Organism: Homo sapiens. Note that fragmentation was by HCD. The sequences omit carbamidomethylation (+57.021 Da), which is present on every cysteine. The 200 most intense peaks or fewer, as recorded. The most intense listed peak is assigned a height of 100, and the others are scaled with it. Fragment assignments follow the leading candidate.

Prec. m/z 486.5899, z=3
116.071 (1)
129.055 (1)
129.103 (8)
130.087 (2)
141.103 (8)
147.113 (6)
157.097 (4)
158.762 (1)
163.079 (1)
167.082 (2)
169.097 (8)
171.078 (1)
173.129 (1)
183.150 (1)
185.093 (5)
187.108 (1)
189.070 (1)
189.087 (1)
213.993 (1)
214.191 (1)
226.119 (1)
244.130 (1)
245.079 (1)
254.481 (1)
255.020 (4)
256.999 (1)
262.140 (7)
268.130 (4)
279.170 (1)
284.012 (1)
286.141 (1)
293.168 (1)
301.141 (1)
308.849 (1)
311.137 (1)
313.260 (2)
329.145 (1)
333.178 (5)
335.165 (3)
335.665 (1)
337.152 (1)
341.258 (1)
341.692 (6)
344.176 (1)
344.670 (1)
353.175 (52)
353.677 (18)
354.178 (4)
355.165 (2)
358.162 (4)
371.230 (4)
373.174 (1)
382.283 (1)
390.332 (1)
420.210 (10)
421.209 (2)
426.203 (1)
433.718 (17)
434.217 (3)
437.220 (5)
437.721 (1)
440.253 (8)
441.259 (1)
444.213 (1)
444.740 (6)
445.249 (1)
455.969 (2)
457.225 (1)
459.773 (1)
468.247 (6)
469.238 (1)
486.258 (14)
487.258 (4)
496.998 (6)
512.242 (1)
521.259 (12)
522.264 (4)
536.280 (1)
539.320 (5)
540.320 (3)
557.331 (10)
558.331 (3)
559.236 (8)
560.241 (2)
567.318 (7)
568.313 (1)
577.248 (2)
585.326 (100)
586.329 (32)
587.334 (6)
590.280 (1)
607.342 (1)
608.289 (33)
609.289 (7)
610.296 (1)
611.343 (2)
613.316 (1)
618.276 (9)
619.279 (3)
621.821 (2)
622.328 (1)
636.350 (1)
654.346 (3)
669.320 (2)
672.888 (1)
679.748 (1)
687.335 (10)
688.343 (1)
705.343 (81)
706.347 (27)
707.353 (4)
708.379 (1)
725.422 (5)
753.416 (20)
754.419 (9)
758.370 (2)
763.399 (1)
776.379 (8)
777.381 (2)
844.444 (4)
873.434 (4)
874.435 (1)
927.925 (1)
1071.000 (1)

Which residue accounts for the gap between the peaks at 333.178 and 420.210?
Delta = 87.032; match: serine (S) (residue mass 87.032).

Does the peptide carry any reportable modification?
No modification to report.

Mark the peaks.
y1 at 147.11, y2 at 262.14, y3 at 333.18, y4 at 420.21, y5 at 521.26, y6 at 608.29, y7 at 705.34, y7++ at 353.18, y8 at 776.38, y9 at 873.43, y9++ at 437.22, b3 at 371.23, b5 at 585.33, b5++ at 293.17, b6++ at 341.69, b7 at 753.42, y1-H2O at 129.10, y1-NH3 at 130.09, y2-H2O at 244.13, y6-H2O at 590.28, y7-H2O at 687.34, y8-H2O at 758.37, b4-H2O at 468.25, b5-H2O at 567.32, a2 at 214.19, a5 at 557.33, a7 at 725.42, int(PA-CO) at 141.10, int(PS-CO) at 157.10, int(PS-H2O) at 167.08, int(PA) at 169.10, int(ST-H2O) at 171.08, int(PS) at 185.09, int(ST) at 189.09, int(ED) at 245.08, int(PST-H2O) at 268.13, int(PST) at 286.14, int(IED) at 358.16, int(PSTS) at 373.17, int(PSTSA) at 444.21, int(PSTSAD) at 559.24, y7++ 13C at 353.68, y7++ 13C2 at 354.18, y4 13C at 421.21, y9++ 13C at 437.72, y5 13C at 522.26, a5 13C at 558.33, int(PSTSAD) 13C at 560.24, b5 13C at 586.33, b5 13C2 at 587.33, y6 13C at 609.29, y6 13C2 at 610.30, y7-H2O 13C at 688.34, y7 13C at 706.35, y7 13C2 at 707.35, b7 13C at 754.42, y8 13C at 777.38, y9 13C at 874.44

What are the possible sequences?
* KIEDVPAPSTSADK (0.99)